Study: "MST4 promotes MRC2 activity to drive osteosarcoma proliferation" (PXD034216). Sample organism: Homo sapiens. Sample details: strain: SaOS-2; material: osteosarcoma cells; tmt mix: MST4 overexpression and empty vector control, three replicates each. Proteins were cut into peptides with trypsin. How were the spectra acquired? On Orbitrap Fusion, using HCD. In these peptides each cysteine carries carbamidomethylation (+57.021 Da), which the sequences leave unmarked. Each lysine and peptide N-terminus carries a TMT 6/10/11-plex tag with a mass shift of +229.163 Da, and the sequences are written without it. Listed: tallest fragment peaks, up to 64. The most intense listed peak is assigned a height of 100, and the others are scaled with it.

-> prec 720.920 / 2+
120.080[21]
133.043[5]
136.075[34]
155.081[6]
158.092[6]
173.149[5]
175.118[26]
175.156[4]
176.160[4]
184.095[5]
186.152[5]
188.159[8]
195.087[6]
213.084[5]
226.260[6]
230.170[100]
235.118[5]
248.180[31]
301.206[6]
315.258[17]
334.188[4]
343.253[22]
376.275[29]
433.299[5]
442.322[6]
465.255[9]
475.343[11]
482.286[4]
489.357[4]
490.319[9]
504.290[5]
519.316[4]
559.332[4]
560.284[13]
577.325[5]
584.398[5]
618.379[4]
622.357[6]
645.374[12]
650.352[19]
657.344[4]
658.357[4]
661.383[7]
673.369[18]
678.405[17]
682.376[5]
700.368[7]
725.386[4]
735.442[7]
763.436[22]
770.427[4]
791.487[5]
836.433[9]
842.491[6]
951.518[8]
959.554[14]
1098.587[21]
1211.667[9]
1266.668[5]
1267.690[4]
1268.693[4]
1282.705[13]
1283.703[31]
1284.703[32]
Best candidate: LFCIPVHGIR, secure, 99%
PTMs: only the fixed ones | Chemical formula: C64[13C]4H110N17[15N]O14S | Bond coverage: 7 of 9 | From protein: Inositol monophosphatase 1 (IMPA1, P29218) | Residues: 182-191 | Order not fixed by the main ion series: P5-V6, H7-G8
Peaks accounted for:
120.080[21] [F immonium]
133.043[5] [C(cam) immonium]
136.075[34] [unknown]
155.081[6] [unknown]
158.092[6] [y1-NH3]
173.149[5] [unknown]
175.118[26] [y1]
175.156[4] [unknown]
176.160[4] [unknown]
184.095[5] [unknown]
186.152[5] [unknown]
188.159[8] [unknown]
195.087[6] [unknown]
213.084[5] [unknown]
226.260[6] [unknown]
230.170[100] [whole tag]
235.118[5] [unknown]
248.180[31] [unknown]
301.206[6] [unknown]
315.258[17] [a1]
334.188[4] [internal PVH]
343.253[22] [b1]
376.275[29] [unknown]
433.299[5] [unknown]
442.322[6] [unknown]
465.255[9] [y4-NH3]
475.343[11] [unknown]
482.286[4] [y4]
489.357[4] [unknown]
490.319[9] [b2]
504.290[5] [internal PVHGI]
519.316[4] [unknown]
559.332[4] [unknown]
560.284[13] [unknown]
577.325[5] [b8++]
584.398[5] [unknown]
618.379[4] [unknown]
622.357[6] [a3]
645.374[12] [unknown]
650.352[19] [b3]
657.344[4] [unknown]
658.357[4] [unknown]
661.383[7] [y6-NH3]
673.369[18] [unknown]
678.405[17] [y6]
682.376[5] [unknown]
700.368[7] [unknown]
725.386[4] [unknown]
735.442[7] [a4]
763.436[22] [b4]
770.427[4] [unknown]
791.487[5] [y7]
836.433[9] [unknown]
842.491[6] [unknown]
951.518[8] [y8]
959.554[14] [b6]
1098.587[21] [y9]
1211.667[9] [unknown]
1266.668[5] [unknown]
1267.690[4] [unknown]
1268.693[4] [unknown]
1282.705[13] [unknown]
1283.703[31] [unknown]
1284.703[32] [unknown]